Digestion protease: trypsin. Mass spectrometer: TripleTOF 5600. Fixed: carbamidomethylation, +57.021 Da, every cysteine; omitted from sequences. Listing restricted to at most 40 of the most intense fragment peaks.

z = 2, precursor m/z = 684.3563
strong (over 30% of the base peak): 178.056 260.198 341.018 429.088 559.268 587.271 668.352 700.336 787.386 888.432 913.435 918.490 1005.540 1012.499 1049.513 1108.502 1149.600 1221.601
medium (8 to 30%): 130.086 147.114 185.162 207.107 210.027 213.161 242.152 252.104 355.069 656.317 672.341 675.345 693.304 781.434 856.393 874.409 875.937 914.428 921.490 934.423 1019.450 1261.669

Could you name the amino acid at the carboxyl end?
Lysine, symbol K.

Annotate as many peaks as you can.
y(1)-17	130.09
y(1)	147.11
y(2)	260.20
y(6)	668.35
precursor-18^2+	675.35
b(6)	700.34
y(7)	781.43
b(7)	787.39
b(8)-18	856.39
b(8)	874.41
y(8)	918.49
y(9)	1005.54
b(9)-18	1019.45
b(10)	1108.50
b(11)	1221.60

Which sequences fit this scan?
SFQSHLSSYAIK (prob. 0.90)

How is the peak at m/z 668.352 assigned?
m/z 668.352 is identified as y(6), representing the last 6 residues (SSYAIK), charge 1+.

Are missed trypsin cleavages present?
None were missed.